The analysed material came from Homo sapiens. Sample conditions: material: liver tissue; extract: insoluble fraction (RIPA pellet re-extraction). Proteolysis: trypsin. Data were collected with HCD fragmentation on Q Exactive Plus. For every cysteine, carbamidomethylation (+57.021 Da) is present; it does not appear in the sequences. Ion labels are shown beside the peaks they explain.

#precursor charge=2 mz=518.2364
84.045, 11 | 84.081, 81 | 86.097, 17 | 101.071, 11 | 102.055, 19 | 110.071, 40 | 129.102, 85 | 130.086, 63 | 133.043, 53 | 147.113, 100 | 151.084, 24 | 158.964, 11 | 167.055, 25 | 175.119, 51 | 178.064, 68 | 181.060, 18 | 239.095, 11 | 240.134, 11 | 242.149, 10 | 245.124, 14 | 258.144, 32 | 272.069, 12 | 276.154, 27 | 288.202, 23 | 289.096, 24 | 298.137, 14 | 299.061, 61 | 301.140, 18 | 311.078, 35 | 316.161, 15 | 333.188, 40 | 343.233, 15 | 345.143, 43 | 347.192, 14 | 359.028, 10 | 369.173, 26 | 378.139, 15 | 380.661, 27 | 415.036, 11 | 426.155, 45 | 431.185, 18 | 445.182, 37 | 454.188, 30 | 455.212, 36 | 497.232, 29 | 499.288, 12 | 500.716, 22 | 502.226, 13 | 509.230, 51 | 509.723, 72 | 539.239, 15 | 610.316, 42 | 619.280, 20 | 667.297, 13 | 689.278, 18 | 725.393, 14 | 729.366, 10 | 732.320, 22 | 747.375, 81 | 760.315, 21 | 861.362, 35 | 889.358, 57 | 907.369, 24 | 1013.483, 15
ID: unknown